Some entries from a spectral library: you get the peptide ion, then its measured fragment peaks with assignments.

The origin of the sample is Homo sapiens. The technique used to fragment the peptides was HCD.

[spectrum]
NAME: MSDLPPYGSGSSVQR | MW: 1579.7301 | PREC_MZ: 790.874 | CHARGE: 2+
mz             intensity (%)  Ion
--------------------------------------------
110.072        1
129.103        1
136.076        2              Y immonium
175.120        6              y1+
192.462        1
201.124        1
216.098        5
219.080        1              b2+
288.202        14
316.097        8              b3-H2O+
316.155        1
334.107        29             b3+
358.174        1              int(PPY)
419.198        9              a4+
431.160        4
447.192        4              b4+
516.249        1
519.256        8              y10++
544.252        4
558.775        1              y11-H2O++
567.781        100            y11++
574.805        1
576.293        1
618.331        6
632.326        2
633.331        4              y6+
706.042        1
709.328        2
720.367        1              y7+
771.312        1
777.385        10             y8+
781.865        1              precursor-H2O++
914.460        1
938.496        1
940.450        4              y9+
1015.550       2
1037.502       24             y10+
1105.534       1
1134.555       49             y11+
1150.549       11
Chance of being right: 99%

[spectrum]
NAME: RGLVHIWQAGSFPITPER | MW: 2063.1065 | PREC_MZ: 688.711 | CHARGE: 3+
mz             intensity (%)  Ion
--------------------------------------------
110.072        18             H immonium
120.081        30             F immonium
129.102        9
130.066        8
136.076        14
143.118        53             int(GL-CO)
159.092        33             W immonium
171.113        19             int(GL)
175.119        21             y1+
183.149        9              int(PI-CO)
211.144        5              int(PI)
226.119        3
227.104        5              int(PE)
243.109        6
255.019        3
256.004        5
263.103        6
273.030        8
274.014        6
282.174        33             b5++
284.009        13
297.030        9
298.119        7
315.040        68
315.143        9              int(WQ)
338.717        20             b6++
356.703        17             y6++
361.198        26
384.188        7              y3-NH3+
398.287        6              a4+
401.215        15             y3+
409.759        12
417.758        7
426.283        18             b4+
430.236        3              y7++
431.756        27             b7++
440.269        11
442.276        9
453.979        5
462.192        8
471.988        22
481.789        9
493.216        12
495.786        79             b8++
496.991        33
501.268        13
502.263        21             y4+
507.971        5
520.990        9
531.305        36             b9++
535.345        10             a5+
539.006        15
544.246        7
559.816        24             b10++
563.342        52             b5+
573.228        6
591.232        12
592.243        5
594.326        35             b11-H2O++
603.330        13             b11++
615.347        13             y5+
644.247        15
648.433        28             a6+
667.861        8              b12-H2O++
671.289        5
676.426        52             b6+
683.039        8              precursor-NH3+++
706.262        12
711.884        3
712.399        100            y6+
776.378        8
822.377        5
834.503        5
835.320        7
853.329        56
859.468        19             y7+
862.505        21             b7+
863.521        10
871.325        9
889.468        5
946.511        16
947.888        5
991.471        7
1003.523       56             y9+
1005.436       7
1006.419       7
1023.435       50
1041.446       21
1042.436       11
1073.425       6
1074.560       60             y10+
1165.590       7
1185.600       11             y11-NH3+
1187.651       5              b11-H2O+
1202.621       20             y11+
1324.723       5              a12+
1352.728       7              b12+
1353.712       3
1388.700       8              y12+
1389.703       8              y12+ isotope
Chance of being right: 99%

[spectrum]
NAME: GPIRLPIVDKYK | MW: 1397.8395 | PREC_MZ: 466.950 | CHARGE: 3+
mz             intensity (%)  Ion
--------------------------------------------
110.072        21
115.087        10
120.081        23
127.087        31             a2+
129.066        3
129.103        92             y1-H2O+
130.087        23             y1-NH3+
136.076        23             Y immonium
142.123        4
143.118        3
147.113        31             y1+
155.082        22             b2+
158.093        8
159.113        7
173.129        9
175.119        32
181.061        6
183.113        7
183.150        36
185.166        13
187.144        16
195.150        9
198.088        8
199.180        10
201.124        7
211.145        17
212.638        7              b4++
213.160        6
217.134        4
226.083        17
226.119        24
227.066        11
240.171        3              a3+
244.093        9
244.130        21
244.166        6
246.157        16
247.144        10
251.151        3
253.167        9
255.182        13
261.164        59
269.179        8              b5++
270.192        3
289.196        9
292.167        26             y2-H2O+
294.181        8
303.709        48
310.177        57             y2+
317.706        61             b6++
325.188        7
343.198        18             int(VDK)
354.142        6
355.125        23
359.241        10
360.250        56
367.245        13             int(PIR)
374.245        3              b7++
384.274        4
389.182        7
407.194        18             int(DKY)
420.265        11             y3-H2O+
424.268        71             b4+
438.274        41             y3+
452.336        9
457.732        10
461.246        3
462.252        37
475.296        6
480.332        14             int(PIRL)
488.253        14
492.333        9
497.356        13
502.299        7
506.263        41             int(VDKY)
508.330        6
509.358        25             a5+
521.322        10
524.275        4
535.286        11             y4-H2O+
536.278        6              y4-NH3+
537.352        53             b5+
553.299        58             y4+
561.319        21
565.420        8
605.415        9
619.351        8
622.889        11             y10++
634.358        13             y5-H2O+
652.368        100            y5+
672.353        7
689.375        15
694.426        7
719.500        27             a7+
747.491        53             b7+
765.456        11             y6+
807.516        13
862.504        6              y7+
935.599        3
961.583        7              b9+
Chance of being right: 90%

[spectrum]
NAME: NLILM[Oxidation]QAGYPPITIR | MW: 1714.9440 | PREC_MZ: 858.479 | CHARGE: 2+
mz             intensity (%)  Ion
--------------------------------------------
120.066        7
120.081        38
120.088        2
129.102        3
130.050        2
130.087        3
136.076        13             Y immonium
138.055        2
141.066        4
145.097        7
155.082        3
155.118        3
159.077        6
172.232        2
173.092        49
175.119        14             y1+
176.107        3
178.679        2
180.102        5
183.076        3
183.113        5
185.128        3
187.071        20
191.102        16
200.140        26             a2+
201.123        3
221.129        5
227.175        2              int(LI)
228.134        39             b2+
229.093        3
249.123        7
254.150        11
258.097        3
261.128        4              int(LM[Oxidation])
266.583        2
272.160        3
274.140        24
276.101        12             int(M[Oxidation]Q)
282.181        4
288.202        4              y2+
292.149        7
310.174        4
334.140        7
340.598        3
341.219        50             b3+
347.140        4              int(M[Oxidation]QA)
389.184        6              int(LM[Oxidation]Q)
389.251        23             y3+
391.216        3
411.163        6
412.141        3
412.747        13
417.173        4
426.233        5
435.186        7
444.245        5
454.301        5              b4+
460.164        3
507.276        4
513.349        3
542.204        5
545.291        4
557.233        5
567.312        12
575.247        11
599.388        6              y5+
612.301        4
679.417        4              y6-NH3+
684.803        4
696.441        100            y6+
827.466        4
850.211        6
916.527        43             y8+
955.510        5
987.552        21
1042.479       4
1115.620       18             y10+
1155.624       5
1156.643       5
1198.632       9
1262.658       5              y11+
1263.655       5              y11+ isotope
1311.729       12
1312.747       13
1375.736       6              y12+
Chance of being right: 99%

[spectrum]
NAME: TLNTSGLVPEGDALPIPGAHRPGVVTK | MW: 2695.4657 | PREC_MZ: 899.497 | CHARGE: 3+
mz             intensity (%)  Ion
--------------------------------------------
101.071        3
110.072        6              H immonium
116.257        2
117.103        3
117.934        2
119.502        2
120.081        22
129.103        4              y1-H2O+
130.086        5              y1-NH3+
134.024        2
136.076        13
138.579        3
143.118        14
147.113        11             y1+
171.077        3
171.113        10
173.128        20
183.149        3
187.144        24             a2+
201.124        13
215.140        13             b2+
216.098        11
228.134        3
260.108        4
285.155        9
303.202        3
329.182        5              b3+
341.180        3
341.857        2
346.902        2
347.230        3              y3+
348.192        10
353.184        2
365.220        4              int(PIPG)
399.151        6              int(PEGD)
430.231        9              b4+
470.186        3              int(PEGDA)
486.222        3
499.252        5              b5-H2O+
524.270        3
527.772        3
555.280        10
556.274        4              b6-H2O+
557.269        3
559.827        20             y11++
574.290        3              b6+
583.272        18             int(PEGDAL)
600.371        3              y6+
616.316        4
652.334        4
664.895        6              y13++
669.356        4              b7-H2O+
670.342        9              b7-NH3+
701.367        3
701.863        4
726.383        4
757.453        4
768.417        9              b8-H2O+
769.409        13             b8-NH3+
786.402        32
793.413        5
804.403        4
814.725        3
842.978        4              y17++
868.005        3
892.473        3
893.469        3
921.476        18
922.467        12
926.752        3
933.465        13
947.528        5
956.026        71             y19++
956.530        100            y19++ isotope
980.939        15
982.481        4
983.485        5
1005.565       23             y20++
1006.051       19
1034.561       9
1054.717       4
1062.099       3              y21++
1063.105       5
1073.475       4
1080.527       10
1090.602       16             y22++
1118.638       29             y11+
1134.127       12             y23++
1135.601       4
1138.489       4
1185.141       15
1185.586       4
1220.040       4
1241.671       3              y25++
1242.667       4
1249.637       11
1280.649       17
1328.779       27             y13+
1419.746       46
Chance of being right: 99%